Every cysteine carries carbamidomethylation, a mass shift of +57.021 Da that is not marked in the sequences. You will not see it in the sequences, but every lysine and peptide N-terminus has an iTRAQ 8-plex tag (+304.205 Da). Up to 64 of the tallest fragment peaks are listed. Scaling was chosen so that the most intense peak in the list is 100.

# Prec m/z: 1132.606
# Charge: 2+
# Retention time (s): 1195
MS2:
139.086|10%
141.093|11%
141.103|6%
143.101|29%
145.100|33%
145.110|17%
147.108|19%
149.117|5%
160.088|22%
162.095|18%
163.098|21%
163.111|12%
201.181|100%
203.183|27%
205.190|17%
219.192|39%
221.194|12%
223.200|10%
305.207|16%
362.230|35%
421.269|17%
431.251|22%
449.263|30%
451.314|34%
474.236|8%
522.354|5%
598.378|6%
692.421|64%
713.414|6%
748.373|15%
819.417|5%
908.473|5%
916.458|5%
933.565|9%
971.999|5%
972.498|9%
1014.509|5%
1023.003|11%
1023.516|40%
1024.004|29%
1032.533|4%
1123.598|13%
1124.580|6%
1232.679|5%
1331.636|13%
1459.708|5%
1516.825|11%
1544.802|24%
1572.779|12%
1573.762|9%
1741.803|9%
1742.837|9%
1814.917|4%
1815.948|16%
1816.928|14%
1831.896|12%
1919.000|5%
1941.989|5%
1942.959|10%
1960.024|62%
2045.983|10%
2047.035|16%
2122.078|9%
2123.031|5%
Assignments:
b1+: 362.230
a2+: 421.269
b2-H2O+: 431.251
b2+: 449.263
y1+: 451.314
y2+: 522.354
y4+: 692.421
b5+: 748.373
b6+: 819.417
y16++: 908.473
y7+: 933.565
b8-H2O+: 1014.509
b8+: 1032.533
prec-H2O++: 1123.598
y10+: 1232.679
b11+: 1331.636
b13+: 1459.708
y13+: 1516.825
b14+: 1572.779
b16+: 1742.837
y16+: 1815.948
Possible sequences:
1. GSP[Oxidation]GEAGRP[Oxidation]GEAGLP[Oxidation]GAK 0.70
2. another sequence or form 0.30
Observed mass: 2263.197 Da

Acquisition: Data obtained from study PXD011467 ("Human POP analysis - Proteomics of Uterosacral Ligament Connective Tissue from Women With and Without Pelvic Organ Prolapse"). Taxon: Homo sapiens. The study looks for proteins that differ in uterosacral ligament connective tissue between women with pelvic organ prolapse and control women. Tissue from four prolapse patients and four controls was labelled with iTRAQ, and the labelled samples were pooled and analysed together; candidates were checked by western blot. The sample: material: uterosacral ligament connective tissue. Digest: trypsin. The instrument used was Q Exactive.